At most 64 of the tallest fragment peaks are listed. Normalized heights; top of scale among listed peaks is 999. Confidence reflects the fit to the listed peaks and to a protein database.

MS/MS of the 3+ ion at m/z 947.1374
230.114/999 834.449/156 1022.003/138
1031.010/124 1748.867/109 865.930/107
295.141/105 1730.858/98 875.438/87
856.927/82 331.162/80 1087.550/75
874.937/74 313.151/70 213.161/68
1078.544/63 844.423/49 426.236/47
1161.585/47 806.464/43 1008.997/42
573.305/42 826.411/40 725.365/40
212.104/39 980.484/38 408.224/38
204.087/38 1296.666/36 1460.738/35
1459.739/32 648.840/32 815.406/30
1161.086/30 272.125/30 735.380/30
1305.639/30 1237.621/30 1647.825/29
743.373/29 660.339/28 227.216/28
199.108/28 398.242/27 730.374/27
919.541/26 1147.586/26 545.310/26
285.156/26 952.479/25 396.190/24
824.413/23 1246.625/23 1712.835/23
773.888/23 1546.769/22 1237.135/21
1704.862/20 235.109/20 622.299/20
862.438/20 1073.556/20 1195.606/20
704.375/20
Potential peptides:
1. VILNDAAHLPHDYSTTPGGTLFSTTPGG, good, 90%
Monoisotopic mass: 2838.3824 Da | Intensity explained: 75% | Backbone bonds with an ion: 13 of 27 | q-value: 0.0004 | Protein match: Eukaryotic translation initiation factor 4E-binding protein 1 (eif4ebp1, Q6PFS8) | Location: 19-46 | Species: Danio rerio | Peptide ends: one end was not made by the enzyme
Peak identities: {"230.11": "y3 +PGG", "331.16": "y4 +T", "213.16": "b2 +VI", "834.45": "b8", "1296.67": "b12", "648.84": "b12(2+)", "1459.74": "b13 +Y", "730.37": "b13(2+)", "1546.77": "b14 +S", "773.89": "b14(2+)", "1647.83": "b15 +T", "824.41": "b15(2+)", "1748.87": "b16 +T", "874.94": "b16(2+)", "980.48": "b19(2+) +PGG", "1031.01": "b20(2+) +T", "1087.55": "b21(2+) +L", "1161.09": "b22(2+) +F", "1305.64": "b25(2+) +STT", "212.10": "y3-18", "313.15": "y4-18", "862.44": "y9-18", "815.41": "b15-18(2+)", "1730.86": "b16-18", "865.93": "b16-18(2+)", "1022.00": "b20-18(2+)", "1078.54": "b21-18(2+)", "1195.61": "b23-18(2+)", "199.11": "int. TP", "235.11": "int. FS", "426.24": "int. PGGTL", "573.31": "int. PGGTLF", "875.44": "b16(2+) M+1", "1161.59": "b22(2+) M+1", "1460.74": "b13 M+1"}

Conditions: The sample analysed here came from Danio rerio. Protease for the digest: trypsin. These are HCD spectra.